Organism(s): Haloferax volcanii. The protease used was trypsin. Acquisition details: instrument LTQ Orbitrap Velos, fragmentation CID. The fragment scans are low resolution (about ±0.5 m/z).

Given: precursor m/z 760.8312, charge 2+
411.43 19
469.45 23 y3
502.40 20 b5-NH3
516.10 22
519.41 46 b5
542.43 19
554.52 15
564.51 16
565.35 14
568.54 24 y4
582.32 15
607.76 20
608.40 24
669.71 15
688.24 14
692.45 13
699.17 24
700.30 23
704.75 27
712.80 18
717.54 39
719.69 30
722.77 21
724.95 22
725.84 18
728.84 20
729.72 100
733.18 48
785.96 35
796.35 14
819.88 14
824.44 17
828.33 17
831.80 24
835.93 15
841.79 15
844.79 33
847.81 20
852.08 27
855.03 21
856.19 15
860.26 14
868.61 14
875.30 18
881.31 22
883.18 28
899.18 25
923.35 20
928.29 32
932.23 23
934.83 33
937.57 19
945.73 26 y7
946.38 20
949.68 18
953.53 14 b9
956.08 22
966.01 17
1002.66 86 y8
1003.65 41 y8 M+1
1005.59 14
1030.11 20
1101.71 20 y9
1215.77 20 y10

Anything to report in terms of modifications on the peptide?
Yes, list oxidation on M1 and oxidation on M8.

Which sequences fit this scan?
M[Oxidation]ASNVGDM[Oxidation]DVFFR (confidence 90%)

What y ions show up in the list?
y3, y4, y7, y8, y9 and y10.